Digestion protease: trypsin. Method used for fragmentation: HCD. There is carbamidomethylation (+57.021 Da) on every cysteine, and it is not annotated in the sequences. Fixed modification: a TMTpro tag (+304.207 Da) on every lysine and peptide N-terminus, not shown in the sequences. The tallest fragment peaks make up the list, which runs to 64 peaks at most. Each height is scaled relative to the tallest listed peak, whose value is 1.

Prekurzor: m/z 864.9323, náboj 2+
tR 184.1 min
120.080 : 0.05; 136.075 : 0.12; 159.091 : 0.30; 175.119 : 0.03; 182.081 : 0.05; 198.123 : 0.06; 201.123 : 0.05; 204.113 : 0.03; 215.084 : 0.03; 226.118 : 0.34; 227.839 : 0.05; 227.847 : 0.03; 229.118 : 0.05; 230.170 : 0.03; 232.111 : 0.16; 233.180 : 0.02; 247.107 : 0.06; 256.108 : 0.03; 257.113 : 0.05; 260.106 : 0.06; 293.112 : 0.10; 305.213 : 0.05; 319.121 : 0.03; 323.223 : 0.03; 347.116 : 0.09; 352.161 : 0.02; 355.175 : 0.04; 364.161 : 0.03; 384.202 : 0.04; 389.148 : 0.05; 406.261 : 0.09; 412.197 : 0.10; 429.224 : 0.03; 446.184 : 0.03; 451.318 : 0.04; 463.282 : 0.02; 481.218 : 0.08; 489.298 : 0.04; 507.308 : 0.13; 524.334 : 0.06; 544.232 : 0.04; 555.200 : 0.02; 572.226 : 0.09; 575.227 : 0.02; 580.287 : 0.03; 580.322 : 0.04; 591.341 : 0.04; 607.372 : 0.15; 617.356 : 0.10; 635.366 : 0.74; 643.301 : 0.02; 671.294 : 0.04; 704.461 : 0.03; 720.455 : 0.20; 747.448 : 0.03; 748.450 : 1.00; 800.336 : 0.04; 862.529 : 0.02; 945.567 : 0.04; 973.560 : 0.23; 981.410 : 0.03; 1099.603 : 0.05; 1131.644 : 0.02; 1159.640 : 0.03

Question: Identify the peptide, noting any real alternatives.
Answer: TTQIPQWCVEY
Confidence: 99%

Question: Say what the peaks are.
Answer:
imm Y 136.075
imm W 159.091
y1 182.081
PQ-CO internal 198.123
VE-CO internal 201.123
PQ internal 226.118
VE internal 229.118
CV-CO internal 232.111
CV internal 260.106
y2-H2O 293.112
whole tag 305.213
WC-CO internal 319.121
WC internal 347.116
CVE internal 389.148
b1 406.261
PQW internal 412.197
WCV internal 446.184
b2-H2O 489.298
b2 507.308
PQWC internal 572.226
WCVE internal 575.227
a3 607.372
b3-H2O 617.356
b3 635.366
PQWCV internal 671.294
a4 720.455
b4 748.450
PQWCVE internal 800.336
a6 945.567
b6 973.560
y7 981.410
a7 1131.644
b7 1159.640

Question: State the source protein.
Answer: ATP-dependent RNA helicase DHX15 (DHX15, O43143), residues 167 to 177.

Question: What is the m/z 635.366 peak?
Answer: The ion at m/z 635.366 is b3, corresponding to the first 3 residues (TTQ), charge 1+.

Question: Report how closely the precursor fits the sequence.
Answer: From the calculated m/z, 864.9330, an error of -0.8 ppm follows.

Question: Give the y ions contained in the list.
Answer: y1 and y7.